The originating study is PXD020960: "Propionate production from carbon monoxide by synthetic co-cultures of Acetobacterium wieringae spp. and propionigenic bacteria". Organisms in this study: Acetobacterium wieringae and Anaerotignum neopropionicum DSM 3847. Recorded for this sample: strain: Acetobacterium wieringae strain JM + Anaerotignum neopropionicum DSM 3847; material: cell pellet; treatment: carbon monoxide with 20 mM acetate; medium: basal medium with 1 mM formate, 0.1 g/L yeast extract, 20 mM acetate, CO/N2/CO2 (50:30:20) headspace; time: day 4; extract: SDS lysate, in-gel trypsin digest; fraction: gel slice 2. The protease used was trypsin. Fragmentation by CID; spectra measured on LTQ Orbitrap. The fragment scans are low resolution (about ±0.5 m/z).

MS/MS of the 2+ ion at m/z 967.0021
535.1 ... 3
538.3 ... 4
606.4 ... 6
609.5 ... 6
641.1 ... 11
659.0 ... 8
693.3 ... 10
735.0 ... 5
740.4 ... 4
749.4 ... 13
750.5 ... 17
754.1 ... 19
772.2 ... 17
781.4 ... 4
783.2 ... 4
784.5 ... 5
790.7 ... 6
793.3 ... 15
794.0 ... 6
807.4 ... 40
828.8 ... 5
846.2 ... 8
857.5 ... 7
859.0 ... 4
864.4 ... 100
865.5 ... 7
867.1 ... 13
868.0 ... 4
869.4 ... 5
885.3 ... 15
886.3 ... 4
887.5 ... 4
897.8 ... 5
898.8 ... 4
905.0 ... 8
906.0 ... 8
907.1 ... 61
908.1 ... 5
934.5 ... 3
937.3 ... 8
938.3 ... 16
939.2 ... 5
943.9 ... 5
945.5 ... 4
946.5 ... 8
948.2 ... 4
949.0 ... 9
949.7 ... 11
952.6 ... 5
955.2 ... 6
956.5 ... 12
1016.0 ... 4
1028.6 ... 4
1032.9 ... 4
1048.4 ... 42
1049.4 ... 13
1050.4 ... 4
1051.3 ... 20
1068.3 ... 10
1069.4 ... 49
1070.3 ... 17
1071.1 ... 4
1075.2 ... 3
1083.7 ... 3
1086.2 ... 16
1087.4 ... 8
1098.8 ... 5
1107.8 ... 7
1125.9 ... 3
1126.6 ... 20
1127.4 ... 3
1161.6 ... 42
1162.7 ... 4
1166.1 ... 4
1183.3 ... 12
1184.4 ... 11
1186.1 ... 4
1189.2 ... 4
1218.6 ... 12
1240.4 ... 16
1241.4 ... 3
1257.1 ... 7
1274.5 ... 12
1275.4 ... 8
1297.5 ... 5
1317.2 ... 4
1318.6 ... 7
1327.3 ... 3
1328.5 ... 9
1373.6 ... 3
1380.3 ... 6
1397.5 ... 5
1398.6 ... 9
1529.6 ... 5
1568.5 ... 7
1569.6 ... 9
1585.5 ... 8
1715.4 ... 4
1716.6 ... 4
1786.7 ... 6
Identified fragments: 535.1 (y5+) | 606.4 (y6+) | 693.3 (y7+) | 750.5 (y8+) | 807.4 (y9+) | 864.4 (y10+) | 1048.4 (y12+) | 1161.6 (y13+) | 1274.5 (y14+) | 1373.6 (y15+) | 1585.5 (y17+) | 793.3 (y17++) | 659.0 (b6+) | 772.2 (b7+) | 885.3 (b8+) | 956.5 (b9+) | 1069.4 (b10+) | 1126.6 (b11+) | 1240.4 (b13+) | 1398.6 (b15+) | 1529.6 (b16+) | 846.2 (y10-H2O+) | 641.1 (b6-H2O+) | 938.3 (b9-H2O+) | 857.5 (a8+) | 865.5 (y10+ 13C) | 886.3 (b8+ 13C) | 939.2 (b9-H2O+ 13C) | 1049.4 (y12+ 13C) | 1070.3 (b10+ 13C) | 1127.4 (b11+ 13C) | 1162.7 (y13+ 13C) | 1241.4 (b13+ 13C) | 1275.4 (y14+ 13C)
Putative IDs:
1) EFAPDVIIAIGGGSAMDAAK (confidence 90%)
Mods: none; Precursor mass error: +12.1 ppm; Matched intensity: 53%; Bond coverage: 13 of 19; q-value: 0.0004; Source protein: Aldehyde-alcohol dehydrogenase (adhE, A0A136WFY6); Species: Anaerotignum neopropionicum